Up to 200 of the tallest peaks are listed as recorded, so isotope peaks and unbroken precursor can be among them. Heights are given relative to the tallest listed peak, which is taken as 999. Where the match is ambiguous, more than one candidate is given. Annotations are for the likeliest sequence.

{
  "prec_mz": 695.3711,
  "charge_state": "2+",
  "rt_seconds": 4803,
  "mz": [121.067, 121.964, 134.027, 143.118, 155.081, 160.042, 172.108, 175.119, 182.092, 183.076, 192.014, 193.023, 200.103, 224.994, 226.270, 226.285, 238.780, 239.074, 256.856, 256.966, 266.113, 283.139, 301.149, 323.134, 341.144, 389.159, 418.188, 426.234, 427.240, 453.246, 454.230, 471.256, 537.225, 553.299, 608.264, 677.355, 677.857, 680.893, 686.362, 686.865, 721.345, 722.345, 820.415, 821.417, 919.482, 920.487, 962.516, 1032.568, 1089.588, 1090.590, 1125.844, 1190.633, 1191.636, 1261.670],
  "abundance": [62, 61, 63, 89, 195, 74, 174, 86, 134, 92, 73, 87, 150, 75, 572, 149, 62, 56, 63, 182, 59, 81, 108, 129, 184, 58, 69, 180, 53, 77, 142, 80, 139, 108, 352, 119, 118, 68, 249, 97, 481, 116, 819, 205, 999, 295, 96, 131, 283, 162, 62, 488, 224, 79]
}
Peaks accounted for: y1 +R at 175.119, y4 +MC(cam)A at 537.225, y5 +A at 608.264, y6 +L at 721.345, y7 +V at 820.415, y8 +V at 919.482, y9 +I at 1032.568, y10 +G at 1089.588, y11 +T at 1190.633, y12 +A at 1261.670, b2 +QA at 200.103, b3 +T at 301.149, b5 +GI at 471.256, y3-NH3 at 389.159, b2-H2O at 182.092, b2-NH3 at 183.076, b3-H2O at 283.139, b4-NH3 at 341.144, b5-H2O at 453.246, b5-NH3 at 454.230, b6-NH3 at 553.299, a2 at 172.108, parent-H2O++ at 686.362, parent-H2O++ iso1 at 686.865, y6 iso1 at 722.345, y7 iso1 at 821.417, y8 iso1 at 920.487, y10 iso1 at 1090.590, y11 iso1 at 1191.636
Candidates:
- QATGIVVLAMC(cam)AR (99%)
Elemental formula: C58H104N18O17S2; Calculated monoisotopic mass: 1388.7268 Da; Intensity explained: 70%; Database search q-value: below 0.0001; Precursor neutral mass: 1388.728 Da

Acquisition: The study covers Synechocystis sp. PCC 6803 and Chlamydomonas reinhardtii. Experimental condition: extract: co-immunoprecipitation eluate, in-gel trypsin digest. Proteins were proteolysed with trypsin. Peptides were fragmented with HCD.